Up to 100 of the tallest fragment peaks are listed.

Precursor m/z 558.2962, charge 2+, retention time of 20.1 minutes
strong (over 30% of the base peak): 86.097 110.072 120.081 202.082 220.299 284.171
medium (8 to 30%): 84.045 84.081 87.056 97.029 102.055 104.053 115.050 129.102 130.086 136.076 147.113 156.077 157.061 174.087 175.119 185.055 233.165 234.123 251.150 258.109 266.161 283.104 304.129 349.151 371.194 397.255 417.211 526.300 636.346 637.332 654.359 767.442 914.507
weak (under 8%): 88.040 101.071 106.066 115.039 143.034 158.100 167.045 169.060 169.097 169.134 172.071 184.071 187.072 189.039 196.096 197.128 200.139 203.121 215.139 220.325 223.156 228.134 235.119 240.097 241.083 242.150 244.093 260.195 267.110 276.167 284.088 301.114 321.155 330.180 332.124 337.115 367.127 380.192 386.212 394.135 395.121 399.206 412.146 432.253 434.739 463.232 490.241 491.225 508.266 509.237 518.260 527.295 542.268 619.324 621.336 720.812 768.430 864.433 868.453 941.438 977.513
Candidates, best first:
* SNFIQEIHK | 99%
Formula: C50H78N14O15
Intensity explained: 63%
Cleavages seen: 7 of 8
Protein's organism: Plasmodium falciparum
Neutral mass: 1114.578 Da
Residues the ladder does not order: S1-N2
Fragment annotation:
202.082	b2
120.081	immonium F
86.097	immonium L/I
110.072	immonium H
284.171	y2
129.102	y1-H2O
84.081	immonium K-NH3
767.442	y6
349.151	b3
654.359	y5
147.113	y1
266.161	y2-H2O
637.332	y5-NH3
185.055	b2-NH3
130.086	y1-NH3
914.507	y7
636.346	y5-H2O
371.194	int(IQE)
258.109	int(QE)
251.150	int(IH)
397.255	y3
102.055	immonium E
84.045	immonium E-H2O
526.300	y4
174.087	a2
87.056	immonium N
101.071	immonium Q
518.260	int(FIQE)
332.124	b3-NH3
321.155	a3
240.097	int(QE-H2O)
223.156	int(IH-CO)
380.192	int(EIH)
184.071	b2-H2O
242.150	int(IQ)

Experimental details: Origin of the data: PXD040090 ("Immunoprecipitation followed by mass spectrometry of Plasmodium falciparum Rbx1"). Sample: Plasmodium falciparum 3D7. Conditions of this sample: genotype: episomal PfRbx1-myc expression; treatment: Myc-Trap immunoprecipitation; extract: anti-Myc immunoprecipitate eluate. The sample was digested using trypsin. For these measurements the instrument was Q Exactive HF and fragmentation was done by HCD.